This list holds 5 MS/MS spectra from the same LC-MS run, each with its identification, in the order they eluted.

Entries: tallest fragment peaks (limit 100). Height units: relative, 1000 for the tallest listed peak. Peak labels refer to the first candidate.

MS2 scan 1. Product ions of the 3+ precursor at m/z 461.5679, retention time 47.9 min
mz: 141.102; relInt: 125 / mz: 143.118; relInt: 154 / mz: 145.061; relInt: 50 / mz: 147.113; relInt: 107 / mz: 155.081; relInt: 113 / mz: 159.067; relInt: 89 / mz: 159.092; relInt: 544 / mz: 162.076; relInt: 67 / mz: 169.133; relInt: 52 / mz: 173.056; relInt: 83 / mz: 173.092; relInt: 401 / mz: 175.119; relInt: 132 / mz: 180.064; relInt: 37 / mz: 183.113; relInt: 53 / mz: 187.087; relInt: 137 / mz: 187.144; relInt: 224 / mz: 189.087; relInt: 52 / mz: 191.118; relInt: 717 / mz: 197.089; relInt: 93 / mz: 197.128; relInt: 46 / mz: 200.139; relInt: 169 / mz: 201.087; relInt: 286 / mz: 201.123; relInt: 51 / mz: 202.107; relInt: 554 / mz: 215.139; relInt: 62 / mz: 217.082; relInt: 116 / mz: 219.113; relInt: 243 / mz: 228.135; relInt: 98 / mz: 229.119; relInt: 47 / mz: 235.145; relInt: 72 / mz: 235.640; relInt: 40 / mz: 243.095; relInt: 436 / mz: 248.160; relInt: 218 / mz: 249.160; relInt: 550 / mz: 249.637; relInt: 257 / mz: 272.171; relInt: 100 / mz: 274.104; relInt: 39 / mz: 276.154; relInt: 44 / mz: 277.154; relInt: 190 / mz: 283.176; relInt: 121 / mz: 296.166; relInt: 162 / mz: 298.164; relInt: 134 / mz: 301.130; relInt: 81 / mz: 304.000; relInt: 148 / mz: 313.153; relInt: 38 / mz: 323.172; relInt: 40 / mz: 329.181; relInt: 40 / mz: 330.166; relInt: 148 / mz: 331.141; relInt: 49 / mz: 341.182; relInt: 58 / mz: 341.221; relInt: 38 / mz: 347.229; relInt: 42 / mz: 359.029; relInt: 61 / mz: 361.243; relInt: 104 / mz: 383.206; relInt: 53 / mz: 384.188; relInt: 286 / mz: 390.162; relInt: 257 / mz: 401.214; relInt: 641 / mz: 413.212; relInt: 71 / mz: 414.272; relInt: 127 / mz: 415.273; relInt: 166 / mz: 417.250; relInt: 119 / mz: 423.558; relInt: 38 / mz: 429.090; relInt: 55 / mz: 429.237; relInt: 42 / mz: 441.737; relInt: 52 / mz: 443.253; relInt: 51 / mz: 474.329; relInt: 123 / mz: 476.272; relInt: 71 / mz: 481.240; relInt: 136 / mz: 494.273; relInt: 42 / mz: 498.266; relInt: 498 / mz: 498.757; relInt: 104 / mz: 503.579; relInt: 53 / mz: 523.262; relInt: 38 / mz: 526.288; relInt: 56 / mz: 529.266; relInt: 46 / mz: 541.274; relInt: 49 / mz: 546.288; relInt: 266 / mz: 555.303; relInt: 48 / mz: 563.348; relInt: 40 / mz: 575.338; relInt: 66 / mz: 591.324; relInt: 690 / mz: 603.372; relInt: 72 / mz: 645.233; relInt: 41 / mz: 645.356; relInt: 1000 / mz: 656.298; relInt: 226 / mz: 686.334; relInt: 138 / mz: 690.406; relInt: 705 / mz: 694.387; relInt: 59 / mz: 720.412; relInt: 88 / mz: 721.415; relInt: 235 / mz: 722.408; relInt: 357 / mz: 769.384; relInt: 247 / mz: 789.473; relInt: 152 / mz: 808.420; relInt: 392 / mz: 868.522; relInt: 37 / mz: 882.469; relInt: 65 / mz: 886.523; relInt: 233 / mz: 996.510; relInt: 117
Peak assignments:
769.38,y6
656.30,y5
996.51,y8
147.11,y1
498.76,y8++
173.06,b2
413.21,y3
882.47,y7
441.74,y7++
145.06,a2
541.27,y4
555.30,y9++
276.15,y2
274.10,b3
523.26,y4-H2O
Peptide: GDTINLLDQHEK
Est. probability: 0.90

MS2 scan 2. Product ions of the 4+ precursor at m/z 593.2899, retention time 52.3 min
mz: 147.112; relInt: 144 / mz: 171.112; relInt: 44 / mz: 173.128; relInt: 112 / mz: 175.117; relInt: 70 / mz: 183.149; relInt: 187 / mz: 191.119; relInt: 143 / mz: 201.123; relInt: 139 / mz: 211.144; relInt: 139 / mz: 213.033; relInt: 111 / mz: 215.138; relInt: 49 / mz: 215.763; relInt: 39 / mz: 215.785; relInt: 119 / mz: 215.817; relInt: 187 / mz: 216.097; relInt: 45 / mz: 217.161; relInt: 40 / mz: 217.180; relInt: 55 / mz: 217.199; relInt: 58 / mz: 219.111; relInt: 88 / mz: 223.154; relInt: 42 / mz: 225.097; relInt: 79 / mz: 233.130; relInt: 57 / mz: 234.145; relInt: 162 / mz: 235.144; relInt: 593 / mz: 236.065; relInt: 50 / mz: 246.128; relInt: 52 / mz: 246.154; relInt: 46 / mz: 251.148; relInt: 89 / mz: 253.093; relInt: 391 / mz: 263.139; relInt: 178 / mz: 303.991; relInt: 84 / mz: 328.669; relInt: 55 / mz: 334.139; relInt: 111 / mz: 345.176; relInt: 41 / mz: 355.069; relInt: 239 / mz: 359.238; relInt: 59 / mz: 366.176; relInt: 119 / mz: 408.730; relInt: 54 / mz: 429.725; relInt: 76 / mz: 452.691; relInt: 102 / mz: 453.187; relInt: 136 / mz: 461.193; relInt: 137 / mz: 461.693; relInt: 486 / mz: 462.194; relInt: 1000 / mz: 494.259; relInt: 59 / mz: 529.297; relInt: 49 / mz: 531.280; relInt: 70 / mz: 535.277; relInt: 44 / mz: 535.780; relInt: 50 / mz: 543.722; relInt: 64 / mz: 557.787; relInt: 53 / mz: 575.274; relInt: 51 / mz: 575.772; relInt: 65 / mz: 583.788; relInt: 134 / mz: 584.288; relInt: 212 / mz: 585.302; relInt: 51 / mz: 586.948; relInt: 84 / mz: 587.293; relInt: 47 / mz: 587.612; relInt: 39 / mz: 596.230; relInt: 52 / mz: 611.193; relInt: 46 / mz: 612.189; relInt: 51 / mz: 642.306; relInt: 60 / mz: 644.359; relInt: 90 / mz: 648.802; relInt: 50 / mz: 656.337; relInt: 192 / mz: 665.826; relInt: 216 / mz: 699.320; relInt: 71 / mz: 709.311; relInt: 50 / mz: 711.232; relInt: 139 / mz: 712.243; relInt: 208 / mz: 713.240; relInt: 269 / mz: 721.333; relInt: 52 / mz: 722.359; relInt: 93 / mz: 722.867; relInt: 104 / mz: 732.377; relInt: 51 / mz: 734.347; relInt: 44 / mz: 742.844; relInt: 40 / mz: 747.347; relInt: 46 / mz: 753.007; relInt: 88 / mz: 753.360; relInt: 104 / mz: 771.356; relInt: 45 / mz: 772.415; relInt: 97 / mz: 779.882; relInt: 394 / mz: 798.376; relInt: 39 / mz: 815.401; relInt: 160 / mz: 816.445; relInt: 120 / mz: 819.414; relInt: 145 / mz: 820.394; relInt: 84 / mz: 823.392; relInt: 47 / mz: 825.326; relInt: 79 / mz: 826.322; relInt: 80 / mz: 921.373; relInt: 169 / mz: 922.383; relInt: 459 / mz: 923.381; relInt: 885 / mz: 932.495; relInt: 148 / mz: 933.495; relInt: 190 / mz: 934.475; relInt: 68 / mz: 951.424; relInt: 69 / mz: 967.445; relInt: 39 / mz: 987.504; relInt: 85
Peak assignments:
656.34,y6
753.01,y21+++
699.32,y13++
175.12,y1
642.31,b6
328.67,y6++
648.80,y12++
246.15,y2
734.35,y14-NH3++
171.11,b2
742.84,y14++
967.45,y9
Peptide: LGAERDPFSTDTLSSHPPSEAR
Est. probability: 0.90

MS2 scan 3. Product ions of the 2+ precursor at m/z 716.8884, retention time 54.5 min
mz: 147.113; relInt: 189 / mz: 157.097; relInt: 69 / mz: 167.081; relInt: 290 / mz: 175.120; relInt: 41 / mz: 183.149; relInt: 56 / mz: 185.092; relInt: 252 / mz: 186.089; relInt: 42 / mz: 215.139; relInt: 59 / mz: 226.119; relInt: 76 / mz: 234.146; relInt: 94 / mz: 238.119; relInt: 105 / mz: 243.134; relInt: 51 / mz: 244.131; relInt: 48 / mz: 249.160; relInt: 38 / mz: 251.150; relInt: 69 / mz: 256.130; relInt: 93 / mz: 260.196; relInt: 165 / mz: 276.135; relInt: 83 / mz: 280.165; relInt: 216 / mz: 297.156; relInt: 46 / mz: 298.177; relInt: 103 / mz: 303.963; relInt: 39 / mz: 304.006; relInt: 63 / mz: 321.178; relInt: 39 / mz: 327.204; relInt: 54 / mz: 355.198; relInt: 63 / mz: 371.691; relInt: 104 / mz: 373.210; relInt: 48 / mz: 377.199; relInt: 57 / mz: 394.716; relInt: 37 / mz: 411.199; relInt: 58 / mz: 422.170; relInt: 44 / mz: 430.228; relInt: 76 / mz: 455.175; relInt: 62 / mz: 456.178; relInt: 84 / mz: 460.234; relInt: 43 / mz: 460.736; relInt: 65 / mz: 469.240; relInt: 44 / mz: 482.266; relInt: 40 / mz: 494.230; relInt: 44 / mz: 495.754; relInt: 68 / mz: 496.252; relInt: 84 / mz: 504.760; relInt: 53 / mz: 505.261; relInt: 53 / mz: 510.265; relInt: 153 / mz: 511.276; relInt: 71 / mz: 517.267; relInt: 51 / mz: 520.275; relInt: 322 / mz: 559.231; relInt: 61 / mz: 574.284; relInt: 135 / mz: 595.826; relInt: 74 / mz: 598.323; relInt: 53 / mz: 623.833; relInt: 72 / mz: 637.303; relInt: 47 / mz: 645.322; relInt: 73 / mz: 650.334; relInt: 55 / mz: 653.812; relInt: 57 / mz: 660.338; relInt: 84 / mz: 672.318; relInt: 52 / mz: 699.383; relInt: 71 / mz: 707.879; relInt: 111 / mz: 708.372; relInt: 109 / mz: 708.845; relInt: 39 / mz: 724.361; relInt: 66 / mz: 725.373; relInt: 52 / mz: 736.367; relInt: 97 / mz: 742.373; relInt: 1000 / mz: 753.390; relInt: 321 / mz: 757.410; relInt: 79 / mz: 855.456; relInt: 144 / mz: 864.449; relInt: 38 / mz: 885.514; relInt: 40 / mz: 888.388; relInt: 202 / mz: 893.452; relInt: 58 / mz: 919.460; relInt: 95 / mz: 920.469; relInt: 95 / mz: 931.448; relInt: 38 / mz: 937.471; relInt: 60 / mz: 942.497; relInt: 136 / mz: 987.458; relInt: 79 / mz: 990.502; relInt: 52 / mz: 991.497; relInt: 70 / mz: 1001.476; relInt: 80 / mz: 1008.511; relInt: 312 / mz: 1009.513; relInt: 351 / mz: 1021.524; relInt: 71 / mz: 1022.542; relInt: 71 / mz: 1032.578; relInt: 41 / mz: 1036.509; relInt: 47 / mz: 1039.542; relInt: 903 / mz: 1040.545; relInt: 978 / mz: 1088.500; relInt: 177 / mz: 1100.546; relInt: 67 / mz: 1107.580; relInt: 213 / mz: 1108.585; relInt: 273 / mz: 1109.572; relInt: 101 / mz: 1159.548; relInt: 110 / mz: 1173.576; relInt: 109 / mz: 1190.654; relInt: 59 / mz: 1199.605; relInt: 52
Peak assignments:
1040.55,b10-H2O
147.11,y1
260.20,y2
707.88,precursor-H2O++
1173.58,b11
708.37,precursor-NH3++
660.34,y12++
757.41,y7
595.83,y11++
1190.65,y11
215.14,a2
243.13,b2
1032.58,y9
885.51,y8
Peptide: IEGTFKGPEVDLK
Est. probability: 0.99
Probably co-isolated: DKPQANVPSAVPSLPAGSGPEK, 3+, precursor 716.04. Ions: b2 244.13, y3 373.21, y4 430.23, b4 469.24, y5 517.27, y6 574.28, y7 645.32, y8 742.37, b7 753.39, y9 855.46, b9 937.47, y10 942.50, b10 1008.51, y11 1039.54, b11 1107.58

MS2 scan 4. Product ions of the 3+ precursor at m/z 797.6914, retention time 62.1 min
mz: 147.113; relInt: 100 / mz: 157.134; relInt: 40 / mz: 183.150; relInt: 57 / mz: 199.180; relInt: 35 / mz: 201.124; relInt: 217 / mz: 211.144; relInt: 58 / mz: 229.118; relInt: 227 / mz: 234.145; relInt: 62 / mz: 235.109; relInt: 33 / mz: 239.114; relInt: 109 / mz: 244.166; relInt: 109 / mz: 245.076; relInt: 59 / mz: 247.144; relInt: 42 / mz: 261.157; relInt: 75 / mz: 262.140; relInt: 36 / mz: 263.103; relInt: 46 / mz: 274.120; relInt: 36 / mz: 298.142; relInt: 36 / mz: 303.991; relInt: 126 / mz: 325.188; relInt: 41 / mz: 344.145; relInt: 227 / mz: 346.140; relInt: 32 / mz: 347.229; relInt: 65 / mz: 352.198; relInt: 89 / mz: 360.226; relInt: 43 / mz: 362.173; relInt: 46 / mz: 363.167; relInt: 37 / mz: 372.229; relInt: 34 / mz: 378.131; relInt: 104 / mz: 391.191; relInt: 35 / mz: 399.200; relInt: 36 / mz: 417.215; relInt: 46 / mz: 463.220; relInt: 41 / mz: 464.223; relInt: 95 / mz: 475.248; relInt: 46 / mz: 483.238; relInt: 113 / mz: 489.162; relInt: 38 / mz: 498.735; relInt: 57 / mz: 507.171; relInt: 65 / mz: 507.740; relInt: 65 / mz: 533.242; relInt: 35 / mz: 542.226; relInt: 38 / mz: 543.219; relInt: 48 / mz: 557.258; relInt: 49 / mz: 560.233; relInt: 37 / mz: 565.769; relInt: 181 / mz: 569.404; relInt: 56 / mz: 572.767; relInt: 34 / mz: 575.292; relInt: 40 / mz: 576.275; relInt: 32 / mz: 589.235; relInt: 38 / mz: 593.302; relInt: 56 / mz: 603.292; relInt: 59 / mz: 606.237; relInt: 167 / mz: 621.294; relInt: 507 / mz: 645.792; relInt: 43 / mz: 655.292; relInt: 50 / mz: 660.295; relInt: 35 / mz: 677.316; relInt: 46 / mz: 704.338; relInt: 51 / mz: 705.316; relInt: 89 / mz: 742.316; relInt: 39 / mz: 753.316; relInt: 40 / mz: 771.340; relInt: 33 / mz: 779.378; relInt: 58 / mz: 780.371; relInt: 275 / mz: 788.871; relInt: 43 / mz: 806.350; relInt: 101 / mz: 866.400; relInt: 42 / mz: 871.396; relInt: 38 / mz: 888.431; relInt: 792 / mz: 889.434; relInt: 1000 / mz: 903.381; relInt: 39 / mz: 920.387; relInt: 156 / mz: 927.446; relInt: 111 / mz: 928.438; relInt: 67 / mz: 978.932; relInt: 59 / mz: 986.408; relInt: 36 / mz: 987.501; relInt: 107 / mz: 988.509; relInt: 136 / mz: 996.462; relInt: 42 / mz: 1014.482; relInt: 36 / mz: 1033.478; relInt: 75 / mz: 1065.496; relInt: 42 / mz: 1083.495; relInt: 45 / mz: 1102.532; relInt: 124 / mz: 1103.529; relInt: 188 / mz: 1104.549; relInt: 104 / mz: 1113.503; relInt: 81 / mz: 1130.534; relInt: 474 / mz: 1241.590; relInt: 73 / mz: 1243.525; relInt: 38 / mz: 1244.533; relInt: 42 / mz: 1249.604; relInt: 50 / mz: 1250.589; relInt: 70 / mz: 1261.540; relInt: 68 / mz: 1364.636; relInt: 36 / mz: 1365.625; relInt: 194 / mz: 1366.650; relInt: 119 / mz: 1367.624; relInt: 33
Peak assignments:
1130.53,y10
780.37,b7
565.77,y10++
920.39,y8
483.24,b4
927.45,b8
239.11,b2
806.35,y7
147.11,y1
464.22,b8++
352.20,b3
1113.50,y10-NH3
261.16,y2
1033.48,y9
1261.54,b11
507.74,b9++
498.74,b9-H2O++
557.26,y10-NH3++
475.25,y4
1083.50,b10-H2O
360.23,y3
645.79,y11++
996.46,b9-H2O
1244.53,b11-H2O 13C
325.19,int(PLN)
903.38,y8-NH3
1243.53,b11-H2O
298.14,int(PAE)
1014.48,b9
Peptide: THIMPAEFSSC(+57.02)PLNSDEDVNK
Est. probability: 0.99
Probably co-isolated: VEDFDVPEDAELSK, 2+, precursor 796.87. Ions: b2 229.12, y2 234.15, b3 344.15, y3 347.23, b5 606.24, y8 888.43, y9 987.50, y10 1102.53, y11 1249.60

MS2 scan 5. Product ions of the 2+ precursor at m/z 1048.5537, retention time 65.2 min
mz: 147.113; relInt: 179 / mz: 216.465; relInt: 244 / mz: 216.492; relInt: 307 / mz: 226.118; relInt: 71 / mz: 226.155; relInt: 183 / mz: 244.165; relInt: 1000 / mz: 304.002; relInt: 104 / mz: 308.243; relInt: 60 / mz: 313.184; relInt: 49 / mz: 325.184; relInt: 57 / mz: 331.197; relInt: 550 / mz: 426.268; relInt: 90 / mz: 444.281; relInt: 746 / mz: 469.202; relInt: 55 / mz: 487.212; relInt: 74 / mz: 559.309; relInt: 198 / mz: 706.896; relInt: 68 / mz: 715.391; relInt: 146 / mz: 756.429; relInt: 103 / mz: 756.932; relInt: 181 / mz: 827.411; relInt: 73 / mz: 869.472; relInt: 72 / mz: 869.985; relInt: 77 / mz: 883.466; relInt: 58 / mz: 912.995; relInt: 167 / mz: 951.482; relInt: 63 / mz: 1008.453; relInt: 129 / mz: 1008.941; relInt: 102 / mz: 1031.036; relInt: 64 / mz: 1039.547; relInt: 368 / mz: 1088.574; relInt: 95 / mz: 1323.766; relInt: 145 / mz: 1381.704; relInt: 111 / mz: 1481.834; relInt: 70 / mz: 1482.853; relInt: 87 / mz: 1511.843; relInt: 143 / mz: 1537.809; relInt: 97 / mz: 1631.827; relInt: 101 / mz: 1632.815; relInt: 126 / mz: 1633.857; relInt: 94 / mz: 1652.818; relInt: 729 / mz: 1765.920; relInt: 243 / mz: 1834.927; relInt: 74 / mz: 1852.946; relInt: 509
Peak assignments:
244.17,y2
444.28,y4
1652.82,b17
331.20,y3
1852.95,b19
1039.55,precursor-H2O++
1765.92,b18
559.31,y5
226.16,y2-H2O
147.11,y1
913.00,y18++
715.39,y7
1323.77,y12
1381.70,b14
1537.81,b16
426.27,y4-H2O
1834.93,b19-H2O
487.21,b6
827.41,y8-NH3
869.47,y17++
1481.83,y14
883.47,b18++
469.20,b6-H2O
313.18,y3-H2O
Peptide: AAESGAQSAPLRLEGVDISPK
Est. probability: 0.99

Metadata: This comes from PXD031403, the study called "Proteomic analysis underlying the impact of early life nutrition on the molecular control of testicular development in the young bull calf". The sample originates from Bos taurus. Recorded for this sample: material: testes parenchyma. Proteolytic enzyme: trypsin. Instrument: Q Exactive (fragmentation by HCD).